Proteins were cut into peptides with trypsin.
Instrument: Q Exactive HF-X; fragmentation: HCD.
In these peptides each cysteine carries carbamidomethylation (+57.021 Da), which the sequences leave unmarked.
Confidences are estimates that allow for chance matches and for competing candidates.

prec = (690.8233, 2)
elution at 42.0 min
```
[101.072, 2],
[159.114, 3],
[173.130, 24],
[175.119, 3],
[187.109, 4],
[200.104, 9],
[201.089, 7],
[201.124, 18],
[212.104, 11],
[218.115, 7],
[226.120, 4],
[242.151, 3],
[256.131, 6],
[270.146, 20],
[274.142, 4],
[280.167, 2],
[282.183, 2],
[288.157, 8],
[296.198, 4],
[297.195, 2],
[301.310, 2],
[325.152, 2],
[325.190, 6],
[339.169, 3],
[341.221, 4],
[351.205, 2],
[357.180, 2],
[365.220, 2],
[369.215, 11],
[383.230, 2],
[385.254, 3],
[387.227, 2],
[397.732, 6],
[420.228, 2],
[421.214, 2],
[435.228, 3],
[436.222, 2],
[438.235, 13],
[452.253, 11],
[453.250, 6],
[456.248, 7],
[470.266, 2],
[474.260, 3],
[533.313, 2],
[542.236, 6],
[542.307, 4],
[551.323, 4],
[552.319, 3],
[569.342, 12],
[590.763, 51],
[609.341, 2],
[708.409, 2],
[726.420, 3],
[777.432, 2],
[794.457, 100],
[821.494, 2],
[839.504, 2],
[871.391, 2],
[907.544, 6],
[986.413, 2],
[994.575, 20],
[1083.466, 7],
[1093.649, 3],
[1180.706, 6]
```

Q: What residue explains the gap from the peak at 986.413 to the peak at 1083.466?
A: With a residue mass of 97.053, proline (P) matches the gap of 97.053.

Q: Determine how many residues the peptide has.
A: 11 residues.

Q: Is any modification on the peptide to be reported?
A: None to report.

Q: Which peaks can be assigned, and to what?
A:
| m/z | ion |
|---|---|
| 175.119 | y1 |
| 871.391 | y6 |
| 986.413 | y7 |
| 1083.466 | y8 |
| 542.236 | y8 2+ |
| 590.763 | y9 2+ |
| 201.124 | b2 |
| 280.167 | b3-H2O |
| 173.130 | a2 |

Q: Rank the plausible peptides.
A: SLPPDMYECLR
ID confidence: 99%

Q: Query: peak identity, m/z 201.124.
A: At m/z 201.124 the ion is b2, which denotes the first 2 residues (SL), charge 1+.

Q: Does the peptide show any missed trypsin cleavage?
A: No, none.

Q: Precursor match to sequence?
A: Calculated m/z: 690.8180; error: +7.7 ppm.